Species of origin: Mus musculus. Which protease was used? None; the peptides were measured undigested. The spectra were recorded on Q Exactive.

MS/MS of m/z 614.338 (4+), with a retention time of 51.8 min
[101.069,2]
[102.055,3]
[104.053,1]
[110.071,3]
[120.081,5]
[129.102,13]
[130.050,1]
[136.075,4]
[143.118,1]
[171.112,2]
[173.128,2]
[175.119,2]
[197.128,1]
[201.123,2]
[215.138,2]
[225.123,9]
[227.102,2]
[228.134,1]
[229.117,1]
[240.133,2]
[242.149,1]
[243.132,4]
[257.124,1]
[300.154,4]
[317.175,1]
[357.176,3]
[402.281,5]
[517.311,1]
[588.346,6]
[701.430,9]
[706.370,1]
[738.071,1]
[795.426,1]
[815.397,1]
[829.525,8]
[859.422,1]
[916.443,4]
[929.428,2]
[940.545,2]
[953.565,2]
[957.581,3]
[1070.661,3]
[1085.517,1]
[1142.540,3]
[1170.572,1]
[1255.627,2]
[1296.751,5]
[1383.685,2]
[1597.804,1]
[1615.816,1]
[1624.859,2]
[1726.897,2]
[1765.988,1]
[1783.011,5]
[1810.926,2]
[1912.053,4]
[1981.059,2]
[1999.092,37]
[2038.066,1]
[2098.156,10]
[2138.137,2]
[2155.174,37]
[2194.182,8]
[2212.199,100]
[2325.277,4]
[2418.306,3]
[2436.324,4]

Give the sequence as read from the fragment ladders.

From precursor m/z 614.338 and charge 4+, the neutral mass comes to 2453.323 Da.

Start at 19.018 (water plus a proton) and follow the y series from the C-terminus:
y1 175.119: +156.101 = R
y3 402.281: +227.162 = perhaps K + V (order unknown)
y4 517.311: +115.030 = D
y5 588.346: +71.035 = A
y6 701.430: +113.084 = L/I
y7 829.525: +128.095 = K
y8 957.581: +128.056 = Q
y9 1070.661: +113.080 = L/I
y11 1296.751: +226.090 = perhaps E + P (order unknown)
y? 1783.011: +486.260 = a gap that this step does not resolve
y? 1912.053: +129.042 = E
y? 1999.092: +87.039 = S
y? 2098.156: +99.064 = V
y? 2155.174: +57.018 = G
y? 2212.199: +57.025 = G
y? 2325.277: +113.078 = L/I
From the last y ion up to MH+: 129.05 = a gap consistent with E

b ions read from the N-terminal end; the starting point is a proton (1.007):
b1 130.050: +129.043 = a gap consistent with E
b2 243.132: +113.082 = L/I
b3 300.154: +57.022 = G
b4 357.176: +57.022 = G
b? 1255.627: +898.451 = a gap that this step does not resolve

Joining the ladders at b 1255.627 and y 1296.751: 97.04 = P
Joining the ladders at b 1255.627 and y 1070.661: 129.05 = E

Putting the steps together: <129.043>LGGVSE<486.260>PELQKLAD<227.162>R. This is not a full sequence. L is written for L/I.

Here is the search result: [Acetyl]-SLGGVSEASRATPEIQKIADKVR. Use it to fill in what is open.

[Acetyl]-S accounts for the 129.043 gap (calc. 129.043).
ASRAT accounts for the 486.260 gap (calc. 486.255).
KV accounts for the 227.162 gap (calc. 227.163).
The whole peptide comes to 2453.324 Da, against 2453.323 measured.

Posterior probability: 99%
Fragment assignments: 175.119 -> y1 | 402.281 -> y3 | 517.311 -> y4 | 588.346 -> y5 | 701.430 -> y6 | 829.525 -> y7 | 957.581 -> y8 | 1070.661 -> y9 | 1296.751 -> y11 | 1783.011 -> y16 | 1912.053 -> y17 | 1999.092 -> y18 | 2098.156 -> y19 | 2155.174 -> y20 | 2212.199 -> y21 | 738.071 -> y21^3 | 2325.277 -> y22 | 130.050 -> b1 | 243.132 -> b2 | 300.154 -> b3 | 357.176 -> b4 | 1255.627 -> b13 | 1765.988 -> y16-17 | 1981.059 -> y18-18 | 2138.137 -> y20-17 | 2194.182 -> y21-18 | 225.123 -> b2-18 | 102.055 -> a1 | 215.138 -> a2 | 143.118 -> int(LG-28) | 171.112 -> int(LG) | 227.102 -> int(PE) | 228.134 -> int(LGG) | 242.149 -> int(IQ)